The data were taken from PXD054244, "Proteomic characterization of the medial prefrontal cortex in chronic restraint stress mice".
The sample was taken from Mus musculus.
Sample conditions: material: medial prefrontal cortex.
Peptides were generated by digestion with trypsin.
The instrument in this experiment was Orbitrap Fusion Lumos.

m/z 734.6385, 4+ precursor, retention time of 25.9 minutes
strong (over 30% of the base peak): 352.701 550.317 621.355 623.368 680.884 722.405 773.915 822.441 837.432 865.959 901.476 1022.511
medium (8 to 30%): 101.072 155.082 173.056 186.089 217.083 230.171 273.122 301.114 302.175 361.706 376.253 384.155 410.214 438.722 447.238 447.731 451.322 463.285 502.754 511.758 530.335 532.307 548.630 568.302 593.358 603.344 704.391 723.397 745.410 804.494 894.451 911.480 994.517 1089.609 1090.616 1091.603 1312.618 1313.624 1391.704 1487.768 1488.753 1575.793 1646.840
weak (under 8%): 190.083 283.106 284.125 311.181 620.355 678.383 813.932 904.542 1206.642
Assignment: (+304.21)-ASSATDGQLASPGENGEVRPGQAK(+304.21), 90%
Mods: a TMTpro tag on the N-terminus and a TMTpro tag on K24
Molecular formula: C110[13C]14H205N33[15N]4O44
Calculated monoisotopic mass: 2934.5292 Da
Share of listed intensity explained: 43%
Bonds covered: 13 of 23
Taxon: Mus musculus
Observed mass: 2934.525 Da
Stretches of unproven order: L9-A10, S11-N15, G16-E17, V18-R19, P20-A23
Fragment annotation:
| m/z | ion |
|---|---|
| 101.07 | imm Q |
| 284.13 | int(PGE) |
| 301.11 | int(DGQ) |
| 376.25 | b1 |
| 451.32 | y1 |
| 463.29 | b2 |
| 530.34 | y7++ |
| 532.31 | b3-H2O |
| 550.32 | b3 |
| 593.36 | a4 |
| 603.34 | b4-H2O |
| 621.36 | b4 |
| 623.37 | y9++ |
| 704.39 | b5-H2O |
| 722.41 | b5 |
| 804.49 | y5 |
| 837.43 | b6 |
| 894.45 | b7 |
| 994.52 | a8 |
| 1022.51 | b8 |
| 1206.64 | b10 |